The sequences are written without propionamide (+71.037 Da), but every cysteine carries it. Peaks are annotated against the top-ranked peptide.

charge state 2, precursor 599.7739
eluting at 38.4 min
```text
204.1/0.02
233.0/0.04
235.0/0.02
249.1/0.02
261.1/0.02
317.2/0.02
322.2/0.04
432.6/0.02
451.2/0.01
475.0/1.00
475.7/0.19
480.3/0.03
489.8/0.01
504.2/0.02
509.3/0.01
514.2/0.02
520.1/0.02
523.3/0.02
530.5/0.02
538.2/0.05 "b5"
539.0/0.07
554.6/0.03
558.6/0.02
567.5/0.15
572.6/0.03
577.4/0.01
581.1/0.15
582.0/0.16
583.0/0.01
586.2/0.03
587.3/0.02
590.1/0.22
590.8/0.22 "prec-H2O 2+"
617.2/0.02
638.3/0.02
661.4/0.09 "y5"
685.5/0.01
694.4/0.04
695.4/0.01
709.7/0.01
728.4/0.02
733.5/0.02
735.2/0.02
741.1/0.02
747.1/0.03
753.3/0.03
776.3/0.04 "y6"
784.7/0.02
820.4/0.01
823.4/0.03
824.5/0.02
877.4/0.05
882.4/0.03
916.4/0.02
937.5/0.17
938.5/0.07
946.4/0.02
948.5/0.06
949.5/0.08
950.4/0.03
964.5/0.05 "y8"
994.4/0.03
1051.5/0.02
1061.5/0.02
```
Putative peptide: M(+15.99)SSTDPLEFR
Est. probability: 0.90
Backbone bonds with an ion: 3 of 9 | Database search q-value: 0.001 | Order taken from the database: M1-S2, S3-T4, P6-R10

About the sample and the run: Experimental condition: run type: fraction series; organism: Methanosaeta and Candidatus Velamenicoccus archaeovorus (enrichment culture); material: cells; medium: methanogenic medium with limonene as carbon source; extract: 10 000 S pellet (10kS cells); fraction: gel slice 02. The digesting enzyme was trypsin. How were the spectra acquired? On LTQ Orbitrap Velos, using CID. Low-resolution MS/MS; allow 0.5 m/z on fragment masses.